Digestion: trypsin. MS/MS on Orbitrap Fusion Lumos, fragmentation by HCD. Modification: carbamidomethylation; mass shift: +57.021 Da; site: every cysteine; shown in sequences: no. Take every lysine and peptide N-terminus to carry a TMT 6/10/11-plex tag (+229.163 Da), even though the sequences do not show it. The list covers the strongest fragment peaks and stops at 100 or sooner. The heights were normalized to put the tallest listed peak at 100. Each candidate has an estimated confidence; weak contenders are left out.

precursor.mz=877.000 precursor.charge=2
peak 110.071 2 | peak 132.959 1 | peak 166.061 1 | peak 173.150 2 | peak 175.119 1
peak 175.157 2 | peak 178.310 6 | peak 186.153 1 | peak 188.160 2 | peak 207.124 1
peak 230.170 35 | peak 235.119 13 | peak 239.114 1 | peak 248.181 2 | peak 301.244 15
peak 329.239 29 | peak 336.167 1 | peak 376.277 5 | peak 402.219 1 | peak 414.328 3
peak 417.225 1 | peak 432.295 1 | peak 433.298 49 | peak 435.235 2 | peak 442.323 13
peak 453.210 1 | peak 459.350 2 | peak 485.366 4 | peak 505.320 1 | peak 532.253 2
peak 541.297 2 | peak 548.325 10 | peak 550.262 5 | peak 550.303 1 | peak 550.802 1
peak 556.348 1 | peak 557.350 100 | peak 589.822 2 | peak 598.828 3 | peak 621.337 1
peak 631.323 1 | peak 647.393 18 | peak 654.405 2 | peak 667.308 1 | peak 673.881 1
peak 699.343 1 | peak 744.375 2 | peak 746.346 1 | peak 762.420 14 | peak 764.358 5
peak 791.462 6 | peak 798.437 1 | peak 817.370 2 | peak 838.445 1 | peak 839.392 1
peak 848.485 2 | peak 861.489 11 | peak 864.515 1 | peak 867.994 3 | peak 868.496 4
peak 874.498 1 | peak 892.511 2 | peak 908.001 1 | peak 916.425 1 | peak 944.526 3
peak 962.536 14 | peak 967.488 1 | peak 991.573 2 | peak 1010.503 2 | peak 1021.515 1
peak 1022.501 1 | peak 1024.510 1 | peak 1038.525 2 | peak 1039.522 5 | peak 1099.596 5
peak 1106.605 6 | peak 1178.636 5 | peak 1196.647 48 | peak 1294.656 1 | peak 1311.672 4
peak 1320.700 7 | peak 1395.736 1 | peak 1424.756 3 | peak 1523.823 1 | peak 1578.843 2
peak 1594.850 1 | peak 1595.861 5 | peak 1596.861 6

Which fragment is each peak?
| m/z | ion |
|---|---|
| 110.071 | immonium H |
| 207.124 | int. PH-CO |
| 230.170 | cleaved tag |
| 235.119 | int. PH |
| 239.114 | int. HT |
| 301.244 | a1 |
| 329.239 | b1 |
| 336.167 | int. PHT |
| 376.277 | y1 |
| 414.328 | a2 |
| 433.298 | y2 |
| 435.235 | int. PHTV |
| 442.323 | b2 |
| 453.210 | int. HTVD |
| 541.297 | y8-H2O++ |
| 548.325 | y3 |
| 550.262 | int. PHTVD |
| 550.303 | y8++ |
| 550.802 | y8++ iso1 |
| 557.350 | b3 |
| 589.822 | y9-H2O++ |
| 598.828 | y9++ |
| 647.393 | y4 |
| 654.405 | b4 |
| 762.420 | y5 |
| 791.462 | b5 |
| 861.489 | y6 |
| 864.515 | a6 |
| 867.994 | precursor-H2O++ |
| 868.496 | precursor-H2O++ iso1 |
| 874.498 | b6-H2O |
| 892.511 | b6 |
| 944.526 | y7-H2O |
| 962.536 | y7 |
| 991.573 | b7 |
| 1099.596 | y8 |
| 1106.605 | b8 |
| 1178.636 | y9-H2O |
| 1196.647 | y9 |
| 1294.656 | y10-NH3 |
| 1311.672 | y10 |
| 1320.700 | b10 |
| 1424.756 | y11 |

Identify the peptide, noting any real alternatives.
VIDPHTVDVDGK (confidence 0.99)

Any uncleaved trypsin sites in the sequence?
Missed sites: 0.

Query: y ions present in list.
y1, y2, y3, y4, y5, y6, y7, y8, y9, y10 and y11.

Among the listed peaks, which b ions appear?
b1, b2, b3, b4, b5, b6, b7, b8 and b10.